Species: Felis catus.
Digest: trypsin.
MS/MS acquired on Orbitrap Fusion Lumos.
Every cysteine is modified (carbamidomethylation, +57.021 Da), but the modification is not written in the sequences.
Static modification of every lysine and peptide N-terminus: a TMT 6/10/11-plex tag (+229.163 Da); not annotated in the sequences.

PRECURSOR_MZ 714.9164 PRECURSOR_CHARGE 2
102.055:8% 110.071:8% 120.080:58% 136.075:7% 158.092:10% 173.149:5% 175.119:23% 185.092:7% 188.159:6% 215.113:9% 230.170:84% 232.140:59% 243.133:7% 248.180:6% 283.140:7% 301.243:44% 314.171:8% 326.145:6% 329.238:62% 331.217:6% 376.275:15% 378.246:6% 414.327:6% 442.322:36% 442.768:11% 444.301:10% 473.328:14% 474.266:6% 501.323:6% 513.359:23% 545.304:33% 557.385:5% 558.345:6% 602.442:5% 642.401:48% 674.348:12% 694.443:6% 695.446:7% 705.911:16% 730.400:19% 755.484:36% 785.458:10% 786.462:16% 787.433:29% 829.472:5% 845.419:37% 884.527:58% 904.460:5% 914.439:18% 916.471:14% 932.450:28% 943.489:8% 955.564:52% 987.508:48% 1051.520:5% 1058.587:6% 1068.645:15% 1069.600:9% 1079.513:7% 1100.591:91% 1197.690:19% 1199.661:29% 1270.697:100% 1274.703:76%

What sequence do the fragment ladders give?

Precursor m/z = 714.9164, charge = 2+, neutral mass = 1427.818 Da.

For the y series, read from the C-terminus and start from water plus a proton (19.018):
y1 175.119: +156.101 = R
y2 232.140: +57.021 = G
y4 474.266: +242.126 = perhaps E + L/I (order unknown)
y5 545.304: +71.038 = A
y6 674.348: +129.044 = E
y7 787.433: +113.085 = L/I
y8 916.471: +129.038 = E
y9 987.508: +71.037 = A
y10 1100.591: +113.083 = L/I
How far from the last y ion to MH+? 328.23 = V with the terminal +229.16

b ladder, starting at 1.007 for a proton, read from the N-terminus:
b1 329.238: +328.231 = V with the terminal +229.16
b2 442.322: +113.084 = L/I
b3 513.359: +71.037 = A
b4 642.401: +129.042 = E
b5 755.484: +113.083 = L/I
b6 884.527: +129.043 = E
b7 955.564: +71.037 = A
b8 1068.645: +113.081 = L/I
b9 1197.690: +129.045 = E
The gap from the last b ion to the whole peptide (MH+, less water) is 213.12, which corresponds to perhaps G + R, or N + V (order unknown)

The sequence assigned to this spectrum is VLAELEALEGR, and its computed mass is 1427.819 Da. The steps do not tell L from I, so the letters chosen there are not shown by the ladders.

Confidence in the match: confident
Fragment matches:
102.055: imm. E
158.092: y1-NH3
175.119: y1
215.113: y2-NH3
230.170: cleaved tag
232.140: y2
243.133: internal EL
301.243: a1
314.171: internal LAE
329.238: b1
414.327: a2
442.322: b2
474.266: y4
513.359: b3
545.304: y5
642.401: b4
674.348: y6
705.911: p-H2O^2
755.484: b5
787.433: y7
884.527: b6
916.471: y8
955.564: b7
987.508: y9
1068.645: b8
1100.591: y10
1197.690: b9